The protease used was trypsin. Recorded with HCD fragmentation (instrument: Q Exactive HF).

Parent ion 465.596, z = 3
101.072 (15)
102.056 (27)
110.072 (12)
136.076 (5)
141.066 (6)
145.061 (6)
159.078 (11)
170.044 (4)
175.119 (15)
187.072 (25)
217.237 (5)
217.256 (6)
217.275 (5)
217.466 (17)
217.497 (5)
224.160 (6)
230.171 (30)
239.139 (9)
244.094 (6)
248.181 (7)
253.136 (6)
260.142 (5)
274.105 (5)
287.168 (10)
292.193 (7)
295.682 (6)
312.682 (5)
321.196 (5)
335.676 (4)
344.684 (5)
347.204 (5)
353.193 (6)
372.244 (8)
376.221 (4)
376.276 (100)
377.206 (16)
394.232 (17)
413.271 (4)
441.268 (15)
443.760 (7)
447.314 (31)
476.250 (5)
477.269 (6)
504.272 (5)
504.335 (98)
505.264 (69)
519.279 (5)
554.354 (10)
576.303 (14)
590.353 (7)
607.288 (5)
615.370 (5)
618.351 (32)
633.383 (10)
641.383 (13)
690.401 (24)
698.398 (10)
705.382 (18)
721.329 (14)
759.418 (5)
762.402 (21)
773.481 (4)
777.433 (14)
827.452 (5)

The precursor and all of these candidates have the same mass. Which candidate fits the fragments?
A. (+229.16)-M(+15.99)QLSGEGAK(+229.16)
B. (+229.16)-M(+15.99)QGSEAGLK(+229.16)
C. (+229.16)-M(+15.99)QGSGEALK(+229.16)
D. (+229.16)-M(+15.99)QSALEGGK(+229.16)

Answer: A
Number of matched b and y ions: 12 for A, 3 for B, 3 for C and 3 for D.

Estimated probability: 0.99
What each peak is:
376.276,y1+
504.335,y3+
505.264,b2+
618.351,b3+
447.314,y2+
230.171,intact tag
102.056,imm. E
187.072,internal GE
690.401,y5+
762.402,b5+
705.382,b4+
377.206,b1+
441.268,b2-CH4SO+
101.072,imm. Q
777.433,y6+
641.383,b4-CH4SO+
159.078,internal GE-CO
633.383,y4+
554.354,b3-CH4SO+
590.353,a3+
244.094,internal GEG
224.160,y2++
145.061,internal SG
477.269,a2+
827.452,b6-CH4SO+
274.105,internal SGE
615.370,y4-H2O+
759.418,y6-H2O+